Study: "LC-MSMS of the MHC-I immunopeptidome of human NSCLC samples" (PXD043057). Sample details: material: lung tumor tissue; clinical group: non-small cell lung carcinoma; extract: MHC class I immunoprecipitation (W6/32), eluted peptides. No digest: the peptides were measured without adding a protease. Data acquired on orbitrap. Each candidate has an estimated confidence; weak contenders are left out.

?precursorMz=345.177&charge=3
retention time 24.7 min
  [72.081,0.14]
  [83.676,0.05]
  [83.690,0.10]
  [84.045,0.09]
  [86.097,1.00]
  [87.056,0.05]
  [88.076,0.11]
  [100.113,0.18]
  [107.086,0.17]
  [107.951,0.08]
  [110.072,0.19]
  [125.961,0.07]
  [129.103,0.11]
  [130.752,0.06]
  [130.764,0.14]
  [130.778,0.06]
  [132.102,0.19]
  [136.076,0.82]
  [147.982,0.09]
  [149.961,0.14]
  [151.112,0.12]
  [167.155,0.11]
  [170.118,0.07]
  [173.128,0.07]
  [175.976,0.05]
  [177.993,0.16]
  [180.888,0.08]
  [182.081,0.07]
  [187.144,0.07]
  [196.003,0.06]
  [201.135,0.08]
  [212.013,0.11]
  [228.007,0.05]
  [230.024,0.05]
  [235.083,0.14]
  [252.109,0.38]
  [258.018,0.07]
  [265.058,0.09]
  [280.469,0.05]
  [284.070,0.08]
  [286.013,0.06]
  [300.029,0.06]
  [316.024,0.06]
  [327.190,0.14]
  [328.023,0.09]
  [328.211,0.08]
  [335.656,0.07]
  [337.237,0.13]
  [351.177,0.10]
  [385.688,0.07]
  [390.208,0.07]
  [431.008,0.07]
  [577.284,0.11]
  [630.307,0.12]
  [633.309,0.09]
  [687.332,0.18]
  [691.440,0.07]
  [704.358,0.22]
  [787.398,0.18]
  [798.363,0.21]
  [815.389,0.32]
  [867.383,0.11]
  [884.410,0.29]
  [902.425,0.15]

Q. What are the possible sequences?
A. NHVAAHGQSL (99%)

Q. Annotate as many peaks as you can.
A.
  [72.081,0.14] [immonium V]
  [83.676,0.05] [n/a]
  [83.690,0.10] [n/a]
  [84.045,0.09] [immonium Q-NH3]
  [86.097,1.00] [immonium L/I]
  [87.056,0.05] [a1]
  [88.076,0.11] [n/a]
  [100.113,0.18] [n/a]
  [107.086,0.17] [n/a]
  [107.951,0.08] [n/a]
  [110.072,0.19] [immonium H]
  [125.961,0.07] [n/a]
  [129.103,0.11] [n/a]
  [130.752,0.06] [n/a]
  [130.764,0.14] [n/a]
  [130.778,0.06] [n/a]
  [132.102,0.19] [y1]
  [136.076,0.82] [n/a]
  [147.982,0.09] [n/a]
  [149.961,0.14] [n/a]
  [151.112,0.12] [n/a]
  [167.155,0.11] [n/a]
  [170.118,0.07] [n/a]
  [173.128,0.07] [n/a]
  [175.976,0.05] [n/a]
  [177.993,0.16] [n/a]
  [180.888,0.08] [n/a]
  [182.081,0.07] [n/a]
  [187.144,0.07] [n/a]
  [196.003,0.06] [n/a]
  [201.135,0.08] [n/a]
  [212.013,0.11] [n/a]
  [228.007,0.05] [n/a]
  [230.024,0.05] [n/a]
  [235.083,0.14] [b2-NH3]
  [252.109,0.38] [b2]
  [258.018,0.07] [n/a]
  [265.058,0.09] [n/a]
  [280.469,0.05] [n/a]
  [284.070,0.08] [n/a]
  [286.013,0.06] [n/a]
  [300.029,0.06] [n/a]
  [316.024,0.06] [n/a]
  [327.190,0.14] [n/a]
  [328.023,0.09] [n/a]
  [328.211,0.08] [n/a]
  [335.656,0.07] [b7-NH3^2]
  [337.237,0.13] [n/a]
  [351.177,0.10] [b3]
  [385.688,0.07] [n/a]
  [390.208,0.07] [n/a]
  [431.008,0.07] [n/a]
  [577.284,0.11] [n/a]
  [630.307,0.12] [b6]
  [633.309,0.09] [n/a]
  [687.332,0.18] [b7]
  [691.440,0.07] [n/a]
  [704.358,0.22] [n/a]
  [787.398,0.18] [a8]
  [798.363,0.21] [b8-NH3]
  [815.389,0.32] [b8]
  [867.383,0.11] [n/a]
  [884.410,0.29] [b9-H2O]
  [902.425,0.15] [b9]

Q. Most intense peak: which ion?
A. What appears at m/z 86.097 is immonium L/I, namely the immonium ion of leucine or isoleucine.

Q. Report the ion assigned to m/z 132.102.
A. The signal at m/z 132.102 is annotated y1: the last residue (L), charge 1+.

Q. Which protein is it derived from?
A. Chromosome alignment-maintaining phosphoprotein 1 (CHAMP1, Q96JM3), residues 755 to 764.